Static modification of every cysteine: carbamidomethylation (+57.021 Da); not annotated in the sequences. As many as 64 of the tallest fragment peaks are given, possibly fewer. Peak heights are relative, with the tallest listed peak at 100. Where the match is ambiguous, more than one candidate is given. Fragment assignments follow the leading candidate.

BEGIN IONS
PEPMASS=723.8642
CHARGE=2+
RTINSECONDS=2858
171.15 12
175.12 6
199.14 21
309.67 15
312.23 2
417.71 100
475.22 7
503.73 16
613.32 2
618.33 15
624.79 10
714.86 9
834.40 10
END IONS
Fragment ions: y(1) +R at 175.12, y(5) at 618.33, y(7) +TD at 834.40, y(7)++ at 417.71, y(8)++ +N(deam) at 475.22, y(9)++ +G at 503.73, y(11)++ +LE at 624.79, b(2) +VV at 199.14, b(3) +L at 312.23, b(6) +EGN(deam) at 613.32, a(2) at 171.15, parent-H2O++ at 714.86
What it could be:
* VVLEGN(deam)TDERGTR (0.99)
Modified residues: deamidation on N6
Molecular formula: C58H99N19O24
Theoretical neutral mass: 1445.7110 Da
Error: +1.9 ppm
Share of listed intensity explained: 93%
Backbone bonds with an ion: 7 of 12
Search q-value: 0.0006
From protein: Peptidoglycan-associated lipoprotein (pal, P0A138)
Measured neutral mass: 1445.714 Da
Residues whose order the peaks leave open: T7-D8, E9-T12

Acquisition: The specimen is from Pseudomonas putida KT2440. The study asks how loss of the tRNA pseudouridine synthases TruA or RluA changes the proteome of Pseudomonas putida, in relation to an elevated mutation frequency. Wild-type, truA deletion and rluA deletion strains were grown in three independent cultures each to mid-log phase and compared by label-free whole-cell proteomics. Sample details: strain: PaW85 (KT2440 isogenic); material: whole cells; genotype: wild type; medium: M9 glucose + casamino acids; time: mid-log phase. The peptides result from digestion with trypsin. These spectra were measured on LTQ Orbitrap XL.